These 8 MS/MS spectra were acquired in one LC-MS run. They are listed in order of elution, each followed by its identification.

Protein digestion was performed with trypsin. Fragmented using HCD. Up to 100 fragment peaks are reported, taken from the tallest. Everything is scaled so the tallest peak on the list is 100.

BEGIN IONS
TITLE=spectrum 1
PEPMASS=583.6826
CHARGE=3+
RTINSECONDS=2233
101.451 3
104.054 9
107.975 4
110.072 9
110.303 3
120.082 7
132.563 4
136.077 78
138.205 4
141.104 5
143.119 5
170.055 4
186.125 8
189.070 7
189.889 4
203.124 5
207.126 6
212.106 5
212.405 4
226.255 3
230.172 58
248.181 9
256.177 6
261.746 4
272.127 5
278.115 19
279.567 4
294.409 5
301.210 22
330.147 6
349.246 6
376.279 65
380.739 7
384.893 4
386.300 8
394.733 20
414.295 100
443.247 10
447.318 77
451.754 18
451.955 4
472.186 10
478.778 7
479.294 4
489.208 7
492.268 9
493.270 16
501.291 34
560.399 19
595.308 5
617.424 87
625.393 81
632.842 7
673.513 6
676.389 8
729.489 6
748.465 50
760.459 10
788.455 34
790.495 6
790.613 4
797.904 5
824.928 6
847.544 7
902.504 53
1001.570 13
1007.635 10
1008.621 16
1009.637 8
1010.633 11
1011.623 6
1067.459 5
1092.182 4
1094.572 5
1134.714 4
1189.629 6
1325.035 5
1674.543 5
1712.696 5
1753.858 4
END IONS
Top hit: (+229.16)-AIPNYNVMGLAK(+229.16), 0.99
PTMs: a TMT 6/10/11-plex tag on the N-terminus and a TMT 6/10/11-plex tag on K12 | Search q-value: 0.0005 | Observed mass: 1748.026 Da
Assignments:
mz,ion
414.295,b2
617.424,y4
625.393,b4
136.077,Imm-Y
447.318,y2
376.279,y1
230.172,tag ion
902.504,b6
748.465,y5
788.455,b5
301.210,b1
278.115,internal NY
560.399,y3
1001.570,b7
760.459,a5
104.054,Imm-M
386.300,a2
189.070,internal MG
1189.629,b9
212.106,internal PN

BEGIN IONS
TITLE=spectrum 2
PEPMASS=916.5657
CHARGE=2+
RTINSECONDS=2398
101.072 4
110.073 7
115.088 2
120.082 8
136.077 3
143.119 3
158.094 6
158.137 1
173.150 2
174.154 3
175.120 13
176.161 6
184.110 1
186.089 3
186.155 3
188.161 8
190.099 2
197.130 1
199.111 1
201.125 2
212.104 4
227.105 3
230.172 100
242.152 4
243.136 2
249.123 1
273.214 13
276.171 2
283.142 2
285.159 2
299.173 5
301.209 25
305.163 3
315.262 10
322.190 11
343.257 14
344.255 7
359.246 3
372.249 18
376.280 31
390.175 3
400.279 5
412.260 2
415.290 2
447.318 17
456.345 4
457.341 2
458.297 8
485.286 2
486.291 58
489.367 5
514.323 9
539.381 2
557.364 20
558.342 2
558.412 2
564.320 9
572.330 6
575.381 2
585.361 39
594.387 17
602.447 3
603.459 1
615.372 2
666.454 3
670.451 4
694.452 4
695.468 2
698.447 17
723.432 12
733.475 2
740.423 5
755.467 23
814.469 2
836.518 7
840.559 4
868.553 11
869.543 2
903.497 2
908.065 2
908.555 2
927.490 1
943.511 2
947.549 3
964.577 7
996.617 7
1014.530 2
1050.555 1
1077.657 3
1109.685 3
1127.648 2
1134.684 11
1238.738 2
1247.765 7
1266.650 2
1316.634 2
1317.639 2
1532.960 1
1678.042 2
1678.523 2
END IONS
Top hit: (+229.16)-AANVIGIQIEFAK(+229.16), 0.99
PTMs: a TMT 6/10/11-plex tag on the N-terminus and a TMT 6/10/11-plex tag on K13 | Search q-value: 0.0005 | Observed mass: 1831.117 Da
Assignments:
mz,ion
230.172,tag ion
486.291,b3
585.361,b4
376.280,y1
301.209,b1
755.467,b6
557.364,a4
372.249,b2
447.318,y2
698.447,b5
594.387,y3
273.214,a1
723.432,y4
1134.684,y8
868.553,b7
120.082,Imm-F
458.297,a3
344.255,a2
996.617,b8
964.577,y6
836.518,y5
1247.765,y9
158.094,internal AN-CO
299.173,internal GIQ
670.451,a5
840.559,a7
101.072,Imm-Q
242.152,internal IQ
947.549,y6-NH3
186.089,internal AN
1077.657,y7
243.136,internal IE
1238.738,b10
285.159,internal ANV
412.260,internal IGIQ

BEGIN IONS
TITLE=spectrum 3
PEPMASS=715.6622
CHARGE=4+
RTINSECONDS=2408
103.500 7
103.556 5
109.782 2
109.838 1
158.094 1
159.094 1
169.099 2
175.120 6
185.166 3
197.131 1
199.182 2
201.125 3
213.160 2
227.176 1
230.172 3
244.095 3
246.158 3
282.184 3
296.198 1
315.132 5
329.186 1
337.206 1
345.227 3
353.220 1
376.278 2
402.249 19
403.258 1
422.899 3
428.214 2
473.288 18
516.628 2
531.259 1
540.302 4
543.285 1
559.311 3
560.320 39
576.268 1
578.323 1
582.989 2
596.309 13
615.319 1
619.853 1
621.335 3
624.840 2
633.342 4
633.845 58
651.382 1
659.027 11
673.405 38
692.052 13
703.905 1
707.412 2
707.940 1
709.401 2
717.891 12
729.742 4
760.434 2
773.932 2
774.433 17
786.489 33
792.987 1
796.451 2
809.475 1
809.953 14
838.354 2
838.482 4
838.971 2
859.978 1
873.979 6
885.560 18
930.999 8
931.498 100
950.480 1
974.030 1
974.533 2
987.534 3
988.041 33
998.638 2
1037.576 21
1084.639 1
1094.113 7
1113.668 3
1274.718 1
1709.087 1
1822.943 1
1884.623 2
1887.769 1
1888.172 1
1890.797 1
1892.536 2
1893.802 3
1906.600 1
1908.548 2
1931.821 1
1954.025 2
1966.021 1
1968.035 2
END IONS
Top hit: (+229.16)-GYSGEDAK(+229.16)PALAGADIVLISAGVAR, 0.99
PTMs: a TMT 6/10/11-plex tag on the N-terminus and a TMT 6/10/11-plex tag on K8 | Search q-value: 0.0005 | Observed mass: 2858.620 Da
Assignments:
mz,ion
931.498,b15++
633.845,b8++
560.320,y6
673.405,y7
786.489,y8
988.041,b16++
1037.576,b17++
402.249,y4
885.560,y9
473.288,y5
774.433,b11++
809.953,b12++
717.891,b10++
1094.113,b18++
175.120,y1
873.979,b14++
315.132,internal AGAD
201.125,internal IS
246.158,y2
282.184,internal PAL
345.227,y3
230.172,tag ion
185.166,internal IV-CO
1113.668,y11
244.095,internal GAD
998.638,y10
213.160,internal IV
169.099,internal PA
199.182,internal LI-CO
624.840,b8-H2O++
158.094,y1-NH3
353.220,internal PALA
227.176,internal LI
329.186,internal ISAG
337.206,y7++

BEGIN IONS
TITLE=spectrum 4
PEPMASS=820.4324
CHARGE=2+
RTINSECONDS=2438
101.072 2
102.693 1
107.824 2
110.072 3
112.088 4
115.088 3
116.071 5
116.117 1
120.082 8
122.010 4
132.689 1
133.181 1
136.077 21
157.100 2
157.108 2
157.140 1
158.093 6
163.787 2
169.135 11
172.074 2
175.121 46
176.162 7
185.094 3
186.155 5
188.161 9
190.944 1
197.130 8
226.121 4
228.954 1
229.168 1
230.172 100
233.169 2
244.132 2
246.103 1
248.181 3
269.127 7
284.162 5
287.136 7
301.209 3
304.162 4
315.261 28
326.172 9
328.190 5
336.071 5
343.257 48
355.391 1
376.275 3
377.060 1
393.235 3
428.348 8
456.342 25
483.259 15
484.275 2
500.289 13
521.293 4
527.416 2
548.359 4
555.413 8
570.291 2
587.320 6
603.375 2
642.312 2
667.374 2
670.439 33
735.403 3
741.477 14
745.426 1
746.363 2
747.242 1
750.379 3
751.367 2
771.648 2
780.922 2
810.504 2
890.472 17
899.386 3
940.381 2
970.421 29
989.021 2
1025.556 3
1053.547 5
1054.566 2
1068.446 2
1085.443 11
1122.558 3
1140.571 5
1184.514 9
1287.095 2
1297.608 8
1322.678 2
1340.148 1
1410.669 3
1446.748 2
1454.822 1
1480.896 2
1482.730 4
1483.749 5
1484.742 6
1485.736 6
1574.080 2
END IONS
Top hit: [+229.1629]-LLVDAC[+45.9877]YSPVER, 0.90
Observed mass: 1638.850 Da
Assignments:
mz,ion
230.172,tag ion
343.257,b1
175.121,y1
670.439,b4
970.421,y8
315.261,a1
456.342,b2
136.077,Imm-Y
890.472,b6
483.259,y4-NH3
741.477,b5
500.289,y4
1085.443,y9
169.135,internal PV-CO
1184.514,y10
326.172,internal PVE
1297.608,y11
197.130,internal PV
555.413,b3
428.348,a2
287.136,y2-NH3
158.093,y1-NH3
587.320,y5
1140.571,b8
1053.547,b7
284.162,internal SPV
328.190,internal LVD
336.071,internal DAC[+45.9877]
304.162,y2
112.088,Imm-R-NH3
185.094,internal SP
750.379,y6
899.386,y7
1122.558,b8-H2O
570.291,y5-NH3
527.416,a3
157.108,y1-H2O
157.100,internal SP-CO

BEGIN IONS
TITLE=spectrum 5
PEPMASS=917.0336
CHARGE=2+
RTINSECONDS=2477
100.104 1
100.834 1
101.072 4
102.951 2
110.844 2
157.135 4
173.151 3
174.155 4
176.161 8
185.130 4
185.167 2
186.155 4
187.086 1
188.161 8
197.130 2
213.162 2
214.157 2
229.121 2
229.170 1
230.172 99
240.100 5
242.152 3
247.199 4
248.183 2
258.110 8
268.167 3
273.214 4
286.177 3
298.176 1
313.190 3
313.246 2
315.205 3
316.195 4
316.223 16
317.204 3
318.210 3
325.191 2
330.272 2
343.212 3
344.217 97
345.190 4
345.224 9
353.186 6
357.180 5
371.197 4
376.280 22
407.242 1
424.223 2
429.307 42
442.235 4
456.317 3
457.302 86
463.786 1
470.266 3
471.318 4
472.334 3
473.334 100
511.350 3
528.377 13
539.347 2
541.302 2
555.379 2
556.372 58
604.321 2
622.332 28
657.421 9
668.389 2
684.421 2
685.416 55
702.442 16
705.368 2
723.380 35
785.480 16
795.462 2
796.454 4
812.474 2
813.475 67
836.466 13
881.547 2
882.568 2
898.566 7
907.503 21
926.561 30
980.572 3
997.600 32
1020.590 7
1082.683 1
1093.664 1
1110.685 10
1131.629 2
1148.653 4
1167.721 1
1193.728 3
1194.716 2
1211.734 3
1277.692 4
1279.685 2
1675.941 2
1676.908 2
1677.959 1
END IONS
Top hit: [+229.1629]-NLVEQIAITC[+45.9877]PK[+229.1629], 0.90
Observed mass: 1832.053 Da
Assignments:
mz,ion
473.334,y2
230.172,tag ion
344.217,b1
457.302,b2
813.475,b5
556.372,b3
685.416,b4
429.307,a2
723.380,y4
997.600,b7
926.561,b6
622.332,y3
376.280,y1
907.503,y6
785.480,a5
316.223,a1
528.377,a3
836.466,y5
1110.685,b8
657.421,a4
258.110,internal EQ
898.566,a6
1020.590,y7
353.186,internal EQI-H2O
357.180,internal VEQ
240.100,internal EQ-H2O
1277.692,y9
1148.653,y8
796.454,b5-NH3
371.197,internal EQI
442.235,internal EQIA
101.072,Imm-Q
157.135,internal IA-CO
185.130,internal IA
1211.734,b9
313.190,internal QIA
980.572,b7-NH3
242.152,internal QI
1193.728,b9-H2O
268.167,internal AIT-H2O
470.266,internal LVEQ
286.177,internal AIT
213.162,internal LV
229.121,internal VE
604.321,y3-H2O
1194.716,b9-NH3
668.389,b4-NH3
1131.629,y8-NH3
795.462,b5-H2O
539.347,b3-NH3
705.368,y4-H2O
214.157,internal QI-CO
185.167,internal LV-CO
1082.683,a8
1093.664,b8-NH3

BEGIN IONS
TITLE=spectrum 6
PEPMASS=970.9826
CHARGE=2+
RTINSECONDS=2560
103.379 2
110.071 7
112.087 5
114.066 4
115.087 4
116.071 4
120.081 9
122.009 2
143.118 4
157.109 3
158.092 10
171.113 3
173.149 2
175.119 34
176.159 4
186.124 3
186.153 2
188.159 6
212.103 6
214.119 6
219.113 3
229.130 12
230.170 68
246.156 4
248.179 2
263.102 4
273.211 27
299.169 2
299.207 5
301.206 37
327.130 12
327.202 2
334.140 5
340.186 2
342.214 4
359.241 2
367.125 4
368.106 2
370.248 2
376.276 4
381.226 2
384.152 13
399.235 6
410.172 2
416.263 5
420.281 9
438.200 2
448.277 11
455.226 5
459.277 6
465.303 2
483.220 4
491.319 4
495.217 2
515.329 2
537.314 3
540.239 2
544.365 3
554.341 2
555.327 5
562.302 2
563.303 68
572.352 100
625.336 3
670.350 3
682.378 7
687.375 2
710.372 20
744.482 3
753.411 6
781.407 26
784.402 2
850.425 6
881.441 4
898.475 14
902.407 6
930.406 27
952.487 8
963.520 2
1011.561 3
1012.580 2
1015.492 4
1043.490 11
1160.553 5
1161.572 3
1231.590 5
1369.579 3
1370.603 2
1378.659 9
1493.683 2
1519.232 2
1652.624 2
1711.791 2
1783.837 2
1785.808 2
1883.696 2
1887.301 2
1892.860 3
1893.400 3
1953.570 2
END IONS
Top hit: [+229.1629]-AFDFAC[+45.9877]LPNDGVGLAR, 0.90
Observed mass: 1939.951 Da
Assignments:
mz,ion
572.352,y6
563.303,b3
230.170,tag ion
301.206,b1
175.119,y1
273.211,a1
930.406,b6
781.407,b5
710.372,b4
898.475,y9
384.152,internal PNDG
327.130,internal PND
229.130,y2-NH3
1043.490,b7
448.277,b2
158.092,y1-NH3
1378.659,y13
420.281,a2
120.081,Imm-F
682.378,a4
212.103,internal PN
214.119,internal GVG
399.235,y4-NH3
902.407,a6
753.411,a5
112.087,Imm-R-NH3
1160.553,y11
1231.590,y12
416.263,y4
555.327,y6-NH3
334.140,internal DFA
1015.492,a7
246.156,y2
483.220,internal PNDGV
342.214,y3-NH3
143.118,internal GL-CO
881.441,y9-NH3
263.102,internal FD
670.350,y7-NH3
219.113,internal FA
171.113,internal GL
1011.561,y10
157.109,y1-H2O
540.239,internal PNDGVG
687.375,y7
1493.683,y14
359.241,y3
410.172,internal FDF
515.329,y5
327.202,internal GVGL
784.402,y8-NH3

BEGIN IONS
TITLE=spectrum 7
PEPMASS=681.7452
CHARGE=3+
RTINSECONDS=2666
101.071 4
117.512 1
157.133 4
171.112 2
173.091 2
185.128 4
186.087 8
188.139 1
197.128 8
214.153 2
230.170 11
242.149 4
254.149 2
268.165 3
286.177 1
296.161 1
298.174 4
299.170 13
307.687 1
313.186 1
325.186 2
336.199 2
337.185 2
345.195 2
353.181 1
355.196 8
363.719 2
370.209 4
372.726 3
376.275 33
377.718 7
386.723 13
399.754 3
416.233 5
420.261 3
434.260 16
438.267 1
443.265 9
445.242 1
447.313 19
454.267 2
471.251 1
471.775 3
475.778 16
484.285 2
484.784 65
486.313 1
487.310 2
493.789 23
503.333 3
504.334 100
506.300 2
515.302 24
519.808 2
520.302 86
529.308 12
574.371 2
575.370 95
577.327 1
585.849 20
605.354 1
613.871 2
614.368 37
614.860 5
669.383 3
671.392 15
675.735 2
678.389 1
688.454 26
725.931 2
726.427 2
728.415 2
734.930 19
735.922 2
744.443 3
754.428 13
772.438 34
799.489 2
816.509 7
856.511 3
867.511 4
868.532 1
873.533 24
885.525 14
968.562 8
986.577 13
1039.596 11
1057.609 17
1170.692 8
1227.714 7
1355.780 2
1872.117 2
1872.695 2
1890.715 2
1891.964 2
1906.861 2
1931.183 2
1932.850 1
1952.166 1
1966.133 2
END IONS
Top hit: (+229.16)-DAVVGTLTALGQLAGAK(+229.16), 0.90
PTMs: a TMT 6/10/11-plex tag on the N-terminus and a TMT 6/10/11-plex tag on K17 | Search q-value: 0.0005 | Observed mass: 2042.214 Da
Assignments:
mz,ion
504.334,y3
575.370,y4
614.368,b4
772.438,b6
376.275,y1
688.454,y5
873.533,y7
515.302,b3
447.313,y2
1057.609,b9
671.392,b5
885.525,b7
299.170,internal LGQ
754.428,b6-H2O
986.577,b8
1039.596,b9-H2O
230.170,tag ion
1170.692,b10
968.562,b8-H2O
186.087,internal GQ
816.509,y6
1227.714,b11
416.233,b2
867.511,b7-H2O
242.149,internal QL
370.209,internal ALGQ
185.128,internal AL
101.071,Imm-Q
157.133,internal AL-CO
856.511,y7-NH3
744.443,a6
268.165,internal LTA-H2O
173.091,internal TA
1355.780,b12
214.153,internal QL-CO
799.489,y6-NH3
675.735,precursor-H2O+++
171.112,internal AV
345.195,b1
487.310,a3
313.186,internal QLA
286.177,internal LTA

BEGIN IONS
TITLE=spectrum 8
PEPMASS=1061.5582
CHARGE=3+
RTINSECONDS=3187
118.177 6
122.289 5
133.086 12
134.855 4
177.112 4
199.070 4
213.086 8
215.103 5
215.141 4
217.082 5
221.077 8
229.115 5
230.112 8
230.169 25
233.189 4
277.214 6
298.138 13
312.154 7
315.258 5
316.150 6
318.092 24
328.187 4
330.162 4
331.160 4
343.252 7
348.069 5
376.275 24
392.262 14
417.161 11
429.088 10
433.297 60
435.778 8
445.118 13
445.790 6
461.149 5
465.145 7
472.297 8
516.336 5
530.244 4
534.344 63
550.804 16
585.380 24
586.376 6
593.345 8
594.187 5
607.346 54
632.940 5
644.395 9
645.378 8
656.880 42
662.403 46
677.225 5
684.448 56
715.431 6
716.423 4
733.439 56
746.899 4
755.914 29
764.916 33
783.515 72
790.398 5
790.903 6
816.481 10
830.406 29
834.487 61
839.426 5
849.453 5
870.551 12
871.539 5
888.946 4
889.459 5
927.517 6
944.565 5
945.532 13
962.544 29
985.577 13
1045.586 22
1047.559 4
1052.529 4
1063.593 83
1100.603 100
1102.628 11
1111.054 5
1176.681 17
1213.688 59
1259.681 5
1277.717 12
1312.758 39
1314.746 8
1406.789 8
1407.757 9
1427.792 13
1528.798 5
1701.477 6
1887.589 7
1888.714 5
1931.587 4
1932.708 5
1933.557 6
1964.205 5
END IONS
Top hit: [+229.1629]-IEIVVSDDIVDTC[+45.9877]VETITQTAQTGK[+229.1629], 0.90
Observed mass: 3181.653 Da
Assignments:
mz,ion
1100.603,b8
1063.593,y8
783.515,b5
534.344,y3
834.487,y6
433.297,y2
1213.688,b9
733.439,y5
684.448,b4
662.403,y4
1312.758,b10
962.544,y7
230.169,tag ion
376.275,y1
318.092,internal SDD
585.380,b3
1045.586,y8-H2O
1176.681,y9
1427.792,b11
985.577,b7
298.138,internal VDT-H2O
870.551,b6
1277.717,y10
417.161,internal VSDD
816.481,y6-H2O
644.395,y4-H2O
472.297,b2
230.112,internal TQ
645.378,y4-NH3
465.145,internal VDTC[+45.9877]
343.252,b1
316.150,internal VDT
715.431,y5-H2O
217.082,internal DT
215.103,internal VD
516.336,y3-H2O
315.258,a1
331.160,internal TQT
215.141,internal TI
328.187,internal DIV
199.070,internal DT-H2O